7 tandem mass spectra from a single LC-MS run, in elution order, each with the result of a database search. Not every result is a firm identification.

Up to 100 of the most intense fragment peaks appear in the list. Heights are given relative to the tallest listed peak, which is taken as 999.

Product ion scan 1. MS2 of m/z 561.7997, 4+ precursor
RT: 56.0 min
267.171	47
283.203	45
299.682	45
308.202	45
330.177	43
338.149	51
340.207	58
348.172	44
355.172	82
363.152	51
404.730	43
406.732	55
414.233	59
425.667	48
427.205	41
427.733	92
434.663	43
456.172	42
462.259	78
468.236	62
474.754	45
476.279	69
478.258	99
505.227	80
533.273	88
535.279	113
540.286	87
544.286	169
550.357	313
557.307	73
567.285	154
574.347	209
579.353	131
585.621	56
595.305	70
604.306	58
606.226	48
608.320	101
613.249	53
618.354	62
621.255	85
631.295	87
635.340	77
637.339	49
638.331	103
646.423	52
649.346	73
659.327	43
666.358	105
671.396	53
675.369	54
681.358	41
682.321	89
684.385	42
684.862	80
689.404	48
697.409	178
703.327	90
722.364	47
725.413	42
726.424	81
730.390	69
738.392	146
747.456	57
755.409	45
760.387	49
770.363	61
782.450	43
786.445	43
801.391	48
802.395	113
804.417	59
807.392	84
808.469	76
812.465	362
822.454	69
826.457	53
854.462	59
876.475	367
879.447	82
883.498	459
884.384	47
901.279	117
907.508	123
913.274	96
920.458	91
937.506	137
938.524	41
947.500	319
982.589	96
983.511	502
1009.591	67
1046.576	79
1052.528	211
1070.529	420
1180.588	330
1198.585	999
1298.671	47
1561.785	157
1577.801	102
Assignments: {"876.475": "y8", "947.500": "y9 +A", "1046.576": "y10 +V", "760.387": "y14(2+)", "725.413": "b6", "854.462": "b7 +E", "427.733": "b7(2+)", "983.511": "b8 +E", "1070.529": "b9 +S", "1198.585": "b10 +Q", "649.346": "b11(2+) +V", "684.862": "b12(2+) +A", "812.465": "y8-CH4SO", "462.259": "b4-NH3", "1052.528": "b9-H2O", "1180.588": "b10-H2O", "505.227": "internal-VFEE"}
Sequence: KRGHVFEESQVAGT[Dehydrated]PM[Oxidation]FVVK (prob. 35%); another sequence or form (prob. 65%)

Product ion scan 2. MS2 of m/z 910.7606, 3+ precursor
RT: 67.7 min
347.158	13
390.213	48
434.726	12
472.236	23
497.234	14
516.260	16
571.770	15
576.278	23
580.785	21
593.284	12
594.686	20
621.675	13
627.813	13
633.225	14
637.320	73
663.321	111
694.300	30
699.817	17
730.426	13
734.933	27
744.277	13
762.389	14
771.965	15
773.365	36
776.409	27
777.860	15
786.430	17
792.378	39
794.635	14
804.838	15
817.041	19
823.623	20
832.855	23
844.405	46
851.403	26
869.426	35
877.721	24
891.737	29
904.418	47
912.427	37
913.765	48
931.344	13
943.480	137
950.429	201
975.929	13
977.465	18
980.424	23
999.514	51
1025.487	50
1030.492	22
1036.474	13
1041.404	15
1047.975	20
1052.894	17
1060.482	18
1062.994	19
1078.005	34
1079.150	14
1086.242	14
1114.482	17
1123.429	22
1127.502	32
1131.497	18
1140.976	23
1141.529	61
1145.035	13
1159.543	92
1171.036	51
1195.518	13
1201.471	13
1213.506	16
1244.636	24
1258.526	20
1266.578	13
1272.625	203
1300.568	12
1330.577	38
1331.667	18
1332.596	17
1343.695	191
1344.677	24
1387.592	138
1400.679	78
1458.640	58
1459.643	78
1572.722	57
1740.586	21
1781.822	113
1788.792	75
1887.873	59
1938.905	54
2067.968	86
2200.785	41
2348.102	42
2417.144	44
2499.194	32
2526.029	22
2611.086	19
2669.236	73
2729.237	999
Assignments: no ion series assigned
Sequence: no peptide assigned

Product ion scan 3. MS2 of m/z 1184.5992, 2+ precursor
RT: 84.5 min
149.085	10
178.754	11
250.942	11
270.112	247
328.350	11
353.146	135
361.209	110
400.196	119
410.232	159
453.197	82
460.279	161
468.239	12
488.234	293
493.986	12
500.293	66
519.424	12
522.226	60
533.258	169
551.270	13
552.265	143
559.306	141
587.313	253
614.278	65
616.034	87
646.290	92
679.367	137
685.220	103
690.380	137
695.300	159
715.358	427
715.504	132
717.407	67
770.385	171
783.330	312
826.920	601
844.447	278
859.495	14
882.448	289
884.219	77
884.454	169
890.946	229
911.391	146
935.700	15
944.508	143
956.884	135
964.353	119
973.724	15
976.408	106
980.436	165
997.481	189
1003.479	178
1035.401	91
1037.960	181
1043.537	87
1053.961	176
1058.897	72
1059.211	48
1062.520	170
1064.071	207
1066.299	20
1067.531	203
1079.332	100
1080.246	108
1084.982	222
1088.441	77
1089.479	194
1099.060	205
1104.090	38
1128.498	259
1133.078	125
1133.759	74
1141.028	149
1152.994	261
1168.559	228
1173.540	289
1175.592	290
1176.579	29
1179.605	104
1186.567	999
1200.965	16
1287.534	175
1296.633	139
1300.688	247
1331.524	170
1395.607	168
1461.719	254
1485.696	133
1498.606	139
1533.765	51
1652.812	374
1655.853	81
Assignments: {"361.209": "y3 +DVK", "460.279": "y4 +V", "844.447": "y8", "1300.688": "y12", "826.920": "y16(2+)", "890.946": "y17(2+) +Q", "488.234": "b5", "587.313": "b6 +V", "715.358": "b7 +Q", "1067.531": "b11", "882.448": "y17-NH3(2+)", "270.112": "b3-H2O", "559.306": "a6", "1175.592": "p-NH3(2+)"}
Sequence: ATDLSVQPPSADLEVQAGQVDVK as its M+1 isotope (prob. 35%); another sequence or form (prob. 65%)

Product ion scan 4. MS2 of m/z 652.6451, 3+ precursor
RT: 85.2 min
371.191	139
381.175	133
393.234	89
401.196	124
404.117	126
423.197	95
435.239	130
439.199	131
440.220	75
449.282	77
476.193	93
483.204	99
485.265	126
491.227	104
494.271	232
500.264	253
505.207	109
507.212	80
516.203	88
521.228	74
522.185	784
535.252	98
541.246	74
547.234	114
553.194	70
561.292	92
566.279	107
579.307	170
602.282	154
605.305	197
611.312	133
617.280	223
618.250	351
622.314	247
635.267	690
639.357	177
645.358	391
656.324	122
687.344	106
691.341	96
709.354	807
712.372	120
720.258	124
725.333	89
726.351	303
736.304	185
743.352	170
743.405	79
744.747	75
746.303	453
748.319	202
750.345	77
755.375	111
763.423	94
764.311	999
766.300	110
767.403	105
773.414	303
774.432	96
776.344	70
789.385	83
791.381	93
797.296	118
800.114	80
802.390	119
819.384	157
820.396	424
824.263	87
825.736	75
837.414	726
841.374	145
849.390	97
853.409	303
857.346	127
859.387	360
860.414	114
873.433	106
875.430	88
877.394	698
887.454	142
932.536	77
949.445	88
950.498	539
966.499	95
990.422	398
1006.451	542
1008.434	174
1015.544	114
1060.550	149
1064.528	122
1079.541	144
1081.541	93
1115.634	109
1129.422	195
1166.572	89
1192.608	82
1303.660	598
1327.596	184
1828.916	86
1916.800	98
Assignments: {"381.175": "y3 +SM[Oxidation]K", "494.271": "y4 +L", "622.314": "y5 +Q", "709.354": "y6 +S", "837.414": "y7 +Q", "950.498": "y8 +L", "1079.541": "y9 +E", "1192.608": "y10 +I", "522.185": "b4", "635.267": "b5 +L", "764.311": "b6 +E", "877.394": "b7 +I", "1006.451": "b8 +E", "605.305": "y5-NH3", "645.358": "y6-CH4SO", "691.341": "y6-H2O", "773.414": "y7-CH4SO", "820.396": "y7-NH3", "1015.544": "y9-CH4SO", "1303.660": "y11-H2O", "618.250": "b5-NH3", "746.303": "b6-H2O", "859.387": "b7-H2O", "371.191": "internal-QEL"}
Sequence: TM[Dioxidation]QELEIELQSQLSM[Oxidation]K (prob. 85%); another sequence or form (prob. 15%)
Monoisotopic mass: 1954.9227 Da

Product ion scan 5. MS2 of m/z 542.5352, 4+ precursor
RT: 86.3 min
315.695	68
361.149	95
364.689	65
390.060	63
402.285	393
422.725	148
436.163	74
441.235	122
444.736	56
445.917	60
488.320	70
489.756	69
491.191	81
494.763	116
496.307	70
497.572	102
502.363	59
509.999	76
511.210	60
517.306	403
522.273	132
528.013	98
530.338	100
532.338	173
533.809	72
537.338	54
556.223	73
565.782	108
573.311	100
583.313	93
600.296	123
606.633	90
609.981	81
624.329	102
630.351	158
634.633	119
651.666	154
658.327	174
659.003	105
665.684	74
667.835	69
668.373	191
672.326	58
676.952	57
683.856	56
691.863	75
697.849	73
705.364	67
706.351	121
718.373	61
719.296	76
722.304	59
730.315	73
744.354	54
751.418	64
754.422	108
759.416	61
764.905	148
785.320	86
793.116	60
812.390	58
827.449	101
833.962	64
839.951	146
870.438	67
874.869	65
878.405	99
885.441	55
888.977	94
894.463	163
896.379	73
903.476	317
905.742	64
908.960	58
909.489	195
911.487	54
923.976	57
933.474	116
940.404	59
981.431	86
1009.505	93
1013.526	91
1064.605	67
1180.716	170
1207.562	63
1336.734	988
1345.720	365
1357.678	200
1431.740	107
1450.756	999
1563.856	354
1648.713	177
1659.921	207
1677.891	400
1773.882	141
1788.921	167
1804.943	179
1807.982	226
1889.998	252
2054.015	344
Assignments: {"402.285": "y3 +KVR", "517.306": "y4 +D", "315.695": "y5(2+) +L", "1064.605": "y9", "668.373": "y11(2+) +DR", "445.917": "y11(3+)", "1450.756": "y12 +N[Deamidated]", "1563.856": "y13 +L", "1677.891": "y14 +N", "903.476": "y15(2+) +Q", "651.666": "y16(3+) +M[Oxidation]", "2054.015": "y17 +T", "1788.921": "y15-NH3", "894.463": "y15-H2O(2+)", "600.296": "b10-NH3(2+)", "491.191": "internal-TM[Oxidation]QN"}
Sequence: ITM[Oxidation]QNLN[Deamidated]DRLASYLDKVR (prob. 80%); ITM[Oxidation]QN[Deamidated]LNDRLASYLDKVR (prob. 5%)
These differ only in where the modification sits.

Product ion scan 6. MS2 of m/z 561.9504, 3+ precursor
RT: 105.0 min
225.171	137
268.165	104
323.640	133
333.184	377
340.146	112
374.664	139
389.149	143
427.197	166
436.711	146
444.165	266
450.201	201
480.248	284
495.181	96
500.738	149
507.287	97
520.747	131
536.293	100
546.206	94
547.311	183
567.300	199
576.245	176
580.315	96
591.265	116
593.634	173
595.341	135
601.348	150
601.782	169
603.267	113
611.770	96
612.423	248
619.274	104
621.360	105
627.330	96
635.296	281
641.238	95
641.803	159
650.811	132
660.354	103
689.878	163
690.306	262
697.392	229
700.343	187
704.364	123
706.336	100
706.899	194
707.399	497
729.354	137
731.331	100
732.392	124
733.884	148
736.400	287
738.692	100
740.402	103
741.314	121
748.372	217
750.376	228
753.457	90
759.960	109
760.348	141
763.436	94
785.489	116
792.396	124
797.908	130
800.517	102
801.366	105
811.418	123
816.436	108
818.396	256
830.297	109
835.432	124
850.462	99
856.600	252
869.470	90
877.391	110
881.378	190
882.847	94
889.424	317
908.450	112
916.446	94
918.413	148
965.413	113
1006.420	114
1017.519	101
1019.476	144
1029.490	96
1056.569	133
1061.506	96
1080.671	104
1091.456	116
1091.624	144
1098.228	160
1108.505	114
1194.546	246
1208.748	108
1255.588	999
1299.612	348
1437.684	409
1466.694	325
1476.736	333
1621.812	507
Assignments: {"480.248": "y4", "835.432": "y7 +QQV", "601.782": "y10(2+) +E[Cation:Al]LT", "1299.612": "y11 +P", "750.376": "y13(2+) +TV", "635.296": "b6", "748.372": "b7 +L", "1466.694": "b13", "818.396": "y7-NH3", "641.803": "y11-NH3(2+)", "797.908": "y14-H2O(2+)", "268.165": "b3-H2O"}
Sequence: ALTVPELTQQVFDAK + an aluminium ion in place of three protons (+23.958 Da) (site open) (prob. 90%)

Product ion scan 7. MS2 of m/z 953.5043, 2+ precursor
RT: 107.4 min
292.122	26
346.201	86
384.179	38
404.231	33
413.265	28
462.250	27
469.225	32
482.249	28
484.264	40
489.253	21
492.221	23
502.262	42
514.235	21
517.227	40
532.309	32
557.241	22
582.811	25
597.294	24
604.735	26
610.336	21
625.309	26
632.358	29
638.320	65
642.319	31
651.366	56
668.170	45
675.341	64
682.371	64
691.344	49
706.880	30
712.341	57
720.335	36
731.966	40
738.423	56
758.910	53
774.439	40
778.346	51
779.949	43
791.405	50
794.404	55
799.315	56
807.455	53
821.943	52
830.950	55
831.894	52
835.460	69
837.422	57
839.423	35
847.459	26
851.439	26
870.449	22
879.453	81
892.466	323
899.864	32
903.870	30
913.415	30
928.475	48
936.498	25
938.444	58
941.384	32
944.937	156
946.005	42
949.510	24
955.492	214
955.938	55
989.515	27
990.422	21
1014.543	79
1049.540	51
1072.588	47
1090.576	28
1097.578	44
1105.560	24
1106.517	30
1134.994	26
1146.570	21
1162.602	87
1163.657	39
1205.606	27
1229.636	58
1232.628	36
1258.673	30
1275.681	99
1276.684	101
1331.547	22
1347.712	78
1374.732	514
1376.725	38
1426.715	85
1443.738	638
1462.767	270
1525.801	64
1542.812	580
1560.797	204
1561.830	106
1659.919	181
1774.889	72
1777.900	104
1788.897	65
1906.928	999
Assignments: {"346.201": "y3 +VDL", "1014.543": "y10", "892.466": "b8", "989.515": "b9 +P", "1090.576": "b10 +T", "638.320": "b12(2+) +AN", "1374.732": "b13 +V", "1560.797": "b15 +SV", "1659.919": "b16 +V", "1774.889": "b17 +D", "837.422": "y16-H2O(2+)", "1443.738": "b14-H2O", "1542.812": "b15-H2O", "821.943": "b16-NH3(2+)", "879.453": "b17-NH3(2+)"}
Sequence: LTGM[Oxidation]AFRVPTANVSVVDL (prob. 45%); another sequence or form (prob. 55%)

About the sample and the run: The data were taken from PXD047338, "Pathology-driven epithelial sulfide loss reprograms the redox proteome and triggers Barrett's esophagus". Material from Homo sapiens was analysed. Experimental condition: material: esophageal biopsy. The digesting enzyme was trypsin. The mass spectrometer was timsTOF Pro 2.